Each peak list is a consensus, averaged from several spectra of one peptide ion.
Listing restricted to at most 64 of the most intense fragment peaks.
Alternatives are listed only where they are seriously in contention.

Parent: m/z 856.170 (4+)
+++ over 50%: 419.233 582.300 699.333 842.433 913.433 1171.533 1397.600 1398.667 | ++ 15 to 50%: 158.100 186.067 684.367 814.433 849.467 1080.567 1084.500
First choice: NAPSLLIHFINM[Oxidation]FLFSYPESGNAM[Oxidation]LYSGQK
Confidence: 90%
Modifications: oxidation on M12 and oxidation on M24
Formula: C157H233N37O45S2
Calculated mass: 3420.6523 Da
Explained intensity: 75%
Protein: V-type proton ATPase 116 kDa subunit a 1 (Atp6v0a1, P25286)
Ions assigned: y13++ at 699.333 | y13+ at 1397.600 | y8+ at 913.433 | y7+ at 842.433 | y4+ at 419.233 | y5+ at 582.300 | y11+ at 1171.533 | b14++ at 814.433 | y10+ at 1084.500 | b12++ at 684.367

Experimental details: The biological material was derived from Rattus norvegicus. Fragmented using CID.